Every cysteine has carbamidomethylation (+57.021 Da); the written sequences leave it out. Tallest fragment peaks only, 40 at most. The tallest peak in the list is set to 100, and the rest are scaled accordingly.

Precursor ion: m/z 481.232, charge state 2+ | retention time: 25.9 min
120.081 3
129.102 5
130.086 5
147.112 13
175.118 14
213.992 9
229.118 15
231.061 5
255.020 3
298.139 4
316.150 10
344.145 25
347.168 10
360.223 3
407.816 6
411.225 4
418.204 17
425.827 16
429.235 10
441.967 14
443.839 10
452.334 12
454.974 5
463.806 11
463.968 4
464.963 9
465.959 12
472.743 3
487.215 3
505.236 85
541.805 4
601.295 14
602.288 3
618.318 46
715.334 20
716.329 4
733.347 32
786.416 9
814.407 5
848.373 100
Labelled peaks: 175.12 -> y1 +R, 347.17 -> y3 +GD, 418.20 -> y4 +A, 505.24 -> y5 +S, 618.32 -> y6 +I, 733.35 -> y7 +D, 848.37 -> y8 +N(+0.98), 229.12 -> b2 +LN(+0.98), 344.15 -> b3 +D, 601.30 -> y6-NH3, 715.33 -> y7-H2O, 316.15 -> a3, 231.06 -> int(N(+0.98)D)
Peptide matches:
* LN(+0.98)DISAGDR (0.99)
Mods: deamidation on N2 | Elemental formula: C38H64N12O17 | Intensity explained: 68% | Bonds covered: 7 of 8 | Protein's organism: Homo sapiens

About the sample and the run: Taxon: Homo sapiens. The proteins underwent trypsin digestion. The data were collected using HCD fragmentation.